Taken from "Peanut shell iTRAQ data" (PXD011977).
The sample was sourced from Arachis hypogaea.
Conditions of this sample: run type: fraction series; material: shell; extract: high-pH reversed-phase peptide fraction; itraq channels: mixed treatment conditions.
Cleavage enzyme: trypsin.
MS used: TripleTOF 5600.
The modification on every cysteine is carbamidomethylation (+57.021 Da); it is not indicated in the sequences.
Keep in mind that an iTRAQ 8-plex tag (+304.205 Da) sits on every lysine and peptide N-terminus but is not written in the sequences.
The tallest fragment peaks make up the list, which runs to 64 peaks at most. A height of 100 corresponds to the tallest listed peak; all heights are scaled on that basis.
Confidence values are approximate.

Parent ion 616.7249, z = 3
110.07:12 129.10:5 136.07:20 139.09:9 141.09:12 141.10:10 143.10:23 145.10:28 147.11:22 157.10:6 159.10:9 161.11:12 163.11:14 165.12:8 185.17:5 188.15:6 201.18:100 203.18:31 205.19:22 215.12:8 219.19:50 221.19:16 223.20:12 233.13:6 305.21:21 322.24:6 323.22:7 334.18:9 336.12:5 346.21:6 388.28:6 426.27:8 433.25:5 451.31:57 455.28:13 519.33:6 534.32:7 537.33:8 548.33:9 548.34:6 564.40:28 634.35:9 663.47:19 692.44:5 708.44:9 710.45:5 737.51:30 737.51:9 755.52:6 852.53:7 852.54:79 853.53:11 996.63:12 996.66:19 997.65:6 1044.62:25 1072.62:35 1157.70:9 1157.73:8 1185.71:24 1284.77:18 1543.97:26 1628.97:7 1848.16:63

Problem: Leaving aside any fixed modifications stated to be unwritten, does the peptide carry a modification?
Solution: Yes, the peptide is modified: deamidation on N2.

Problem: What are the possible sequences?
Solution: KN[Deamidated]GYIVIK
Posterior probability: 0.99
Lower-ranked matches: none found

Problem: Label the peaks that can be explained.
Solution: 852.54: b2; 1848.16: p; 451.31: y1; 1072.62: b4; 564.40: y2; 1044.62: a4; 1185.71: b5; 136.07: imm. Y; 663.47: y3; 1284.77: b6; 455.28: b3 2+; 996.63: y6; 853.53: b2 iso1; 334.18: internal-GYI; 737.51: b1